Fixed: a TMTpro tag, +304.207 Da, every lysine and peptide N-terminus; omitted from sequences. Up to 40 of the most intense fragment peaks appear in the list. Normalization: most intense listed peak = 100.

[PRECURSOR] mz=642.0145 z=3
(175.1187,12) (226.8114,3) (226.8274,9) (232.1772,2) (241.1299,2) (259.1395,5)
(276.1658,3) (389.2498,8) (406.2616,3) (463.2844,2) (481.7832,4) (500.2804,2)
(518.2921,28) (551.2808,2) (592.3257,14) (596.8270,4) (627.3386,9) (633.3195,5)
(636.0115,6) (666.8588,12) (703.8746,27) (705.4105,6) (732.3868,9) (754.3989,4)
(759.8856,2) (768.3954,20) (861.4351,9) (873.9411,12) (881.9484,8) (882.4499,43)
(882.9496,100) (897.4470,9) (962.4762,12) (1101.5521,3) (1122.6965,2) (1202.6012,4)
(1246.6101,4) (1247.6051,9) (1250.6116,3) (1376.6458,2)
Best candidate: TGELTRTEVDELTR
Estimated confidence: secure, 99%
Elemental formula: C74[13C]7H139N21[15N]2O30
Calculated monoisotopic mass: 1923.0234 Da
Precursor error: -0.9 ppm
Backbone bonds with an ion: 12 of 13
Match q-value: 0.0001
Precursor neutral mass: 1923.022 Da
Peak annotations: 175.1187: y1 +R; 276.1658: y2 +T; 389.2498: y3 +L; 518.2921: y4 +E; 633.3195: y5 +D; 732.3868: y6 +V; 861.4351: y7 +E; 962.4762: y8 +T; 666.8588: y11(2+) +LTR; 759.8856: y13(2+) +GE; 406.2616: b1 +T; 463.2844: b2 +G; 592.3257: b3 +E; 705.4105: b4 +L; 481.7832: b6(2+) +TR; 596.8270: b8(2+) +TE; 703.8746: b10(2+) +VD; 768.3954: b11(2+) +E; 259.1395: y2-NH3; 500.2804: y4-H2O; 1101.5521: y9-NH3; 551.2808: y9-NH3(2+); 1202.6012: y10-NH3; 636.0115: precursor-H2O(3+)

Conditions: Peptides were generated by digestion with trypsin. Spectra were acquired on Orbitrap Fusion Lumos.